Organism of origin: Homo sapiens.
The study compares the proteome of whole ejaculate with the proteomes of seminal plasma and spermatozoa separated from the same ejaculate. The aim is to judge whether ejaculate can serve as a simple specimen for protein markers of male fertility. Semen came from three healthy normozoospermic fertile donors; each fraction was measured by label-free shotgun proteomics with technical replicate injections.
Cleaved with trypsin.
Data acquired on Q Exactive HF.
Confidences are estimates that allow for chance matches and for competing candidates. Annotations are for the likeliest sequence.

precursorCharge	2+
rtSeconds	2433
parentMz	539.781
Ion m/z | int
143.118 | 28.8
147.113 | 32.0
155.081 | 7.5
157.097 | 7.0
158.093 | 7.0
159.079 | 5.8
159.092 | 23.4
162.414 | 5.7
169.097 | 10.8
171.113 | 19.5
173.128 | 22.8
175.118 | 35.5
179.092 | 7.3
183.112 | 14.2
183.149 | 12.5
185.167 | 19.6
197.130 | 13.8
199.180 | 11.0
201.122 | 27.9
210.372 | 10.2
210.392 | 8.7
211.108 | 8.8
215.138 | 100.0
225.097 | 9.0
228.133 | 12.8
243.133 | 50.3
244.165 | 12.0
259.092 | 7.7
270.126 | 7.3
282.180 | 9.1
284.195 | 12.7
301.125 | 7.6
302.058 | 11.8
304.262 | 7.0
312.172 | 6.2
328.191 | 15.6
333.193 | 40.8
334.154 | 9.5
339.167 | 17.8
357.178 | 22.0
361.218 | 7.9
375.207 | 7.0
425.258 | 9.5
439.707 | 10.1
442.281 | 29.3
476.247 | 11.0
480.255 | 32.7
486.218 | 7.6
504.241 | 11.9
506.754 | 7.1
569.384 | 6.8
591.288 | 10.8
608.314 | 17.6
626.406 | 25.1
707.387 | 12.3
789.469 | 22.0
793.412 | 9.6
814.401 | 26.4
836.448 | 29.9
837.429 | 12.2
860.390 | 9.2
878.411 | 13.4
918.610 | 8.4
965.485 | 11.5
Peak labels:
147.11,y1
333.19,y2
480.26,y3
608.31,y4
707.39,y5
965.49,y7
243.13,b2
591.29,y4-17
215.14,a2
339.17,EVQ-18 internal
357.18,EVQ internal
486.22,EEVQ internal
504.24,EVQF internal
159.09,imm W
Peptide call: LEEVQFWK
P(correct): 99%
Modifications: none | Molecular formula: C52H75N11O14 | Calculated mass: 1077.5495 Da | Share of listed intensity explained: 37% | Species: Homo sapiens